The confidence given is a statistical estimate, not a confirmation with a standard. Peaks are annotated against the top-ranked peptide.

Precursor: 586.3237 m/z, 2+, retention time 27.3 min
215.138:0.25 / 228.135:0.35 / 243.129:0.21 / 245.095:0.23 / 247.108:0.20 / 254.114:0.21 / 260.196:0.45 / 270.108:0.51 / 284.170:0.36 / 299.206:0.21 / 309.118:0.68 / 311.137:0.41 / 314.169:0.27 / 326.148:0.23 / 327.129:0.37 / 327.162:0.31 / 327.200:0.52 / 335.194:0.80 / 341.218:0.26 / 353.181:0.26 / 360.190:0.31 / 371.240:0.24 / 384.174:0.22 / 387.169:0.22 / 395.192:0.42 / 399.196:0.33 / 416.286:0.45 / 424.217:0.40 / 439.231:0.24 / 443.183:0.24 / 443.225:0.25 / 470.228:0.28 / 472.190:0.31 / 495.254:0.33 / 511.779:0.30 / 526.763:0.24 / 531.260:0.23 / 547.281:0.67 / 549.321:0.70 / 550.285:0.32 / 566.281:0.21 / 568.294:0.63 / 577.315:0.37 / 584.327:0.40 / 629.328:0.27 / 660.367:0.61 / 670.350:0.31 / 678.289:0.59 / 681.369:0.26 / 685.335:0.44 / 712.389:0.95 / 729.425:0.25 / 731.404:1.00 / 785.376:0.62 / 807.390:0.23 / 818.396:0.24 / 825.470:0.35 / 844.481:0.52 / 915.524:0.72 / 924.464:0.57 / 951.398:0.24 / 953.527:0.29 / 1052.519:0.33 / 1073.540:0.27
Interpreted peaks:
y5+ 547.28
y6+ +I 660.37
y7+ +A 731.40
y8+ +L 844.48
y9+ +A 915.52
b7+ 712.39
y4-NH3+ 443.23
b3-NH3+ 311.14
b4-NH3+ 424.22
b5-NH3+ 495.25
p-H2O++ 577.32
First choice: QQALAISPTSR (99%)
Molecular formula: C49H86N16O17
Bonds covered: 6 of 10
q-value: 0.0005
Precursor neutral mass: 1170.633 Da
Residues the ladder does not order: P8-R11

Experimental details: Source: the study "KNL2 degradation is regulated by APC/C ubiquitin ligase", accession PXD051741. Sample source (organism): Arabidopsis thaliana. The sample: extract: IgG bead affinity purification, in-gel tryptic digest. Proteins were subjected to digestion with trypsin. For these measurements the instrument was maXis.